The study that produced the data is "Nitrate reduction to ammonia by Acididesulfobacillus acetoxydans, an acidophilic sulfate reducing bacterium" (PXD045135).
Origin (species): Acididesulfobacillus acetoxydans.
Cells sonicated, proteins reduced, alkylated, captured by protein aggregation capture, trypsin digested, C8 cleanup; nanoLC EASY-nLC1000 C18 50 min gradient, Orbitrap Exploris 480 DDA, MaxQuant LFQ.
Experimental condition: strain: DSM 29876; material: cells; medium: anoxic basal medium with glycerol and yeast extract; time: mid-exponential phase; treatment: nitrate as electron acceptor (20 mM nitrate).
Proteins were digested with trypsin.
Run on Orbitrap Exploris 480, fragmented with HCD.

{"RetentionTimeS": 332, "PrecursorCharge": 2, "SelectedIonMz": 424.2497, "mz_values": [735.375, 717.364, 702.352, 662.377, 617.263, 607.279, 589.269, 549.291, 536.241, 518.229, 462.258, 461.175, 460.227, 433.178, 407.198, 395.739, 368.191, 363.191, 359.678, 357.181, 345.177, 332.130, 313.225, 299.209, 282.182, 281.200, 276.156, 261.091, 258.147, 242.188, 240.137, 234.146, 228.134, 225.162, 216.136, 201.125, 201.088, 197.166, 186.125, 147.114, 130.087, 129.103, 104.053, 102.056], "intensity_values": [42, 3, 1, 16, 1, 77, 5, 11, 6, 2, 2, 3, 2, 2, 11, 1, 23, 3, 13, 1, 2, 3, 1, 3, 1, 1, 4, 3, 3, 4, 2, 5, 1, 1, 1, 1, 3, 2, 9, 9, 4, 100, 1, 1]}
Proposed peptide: GKISVESK
Confidence: near certain
Monoisotopic mass: 846.4811 Da
Precursor mass error: +4.4 ppm
Matched intensity: 43%
Bond coverage: 7 of 7
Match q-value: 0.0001
Order not fixed by the main ion series: none
Identified fragments: 102.056 [imm E], 129.103 [y1-18], 130.087 [y1-17], 147.114 [y1], 186.125 [b2], 216.136 [y2-18], 234.146 [y2], 281.200 [b3-18], 282.182 [b3-17], 299.209 [b3], 345.177 [y3-18], 363.191 [y3], 395.739 [y7(2+)], 462.258 [y4], 549.291 [y5], 662.377 [y6]
Probably mixed in: IKAEMEK [z=2] - 242.188 [b2], 276.156 [y2], 313.225 [b3], 407.198 [y3], 536.241 [y4], 607.279 [y5], 702.352 [b6], 735.375 [y6]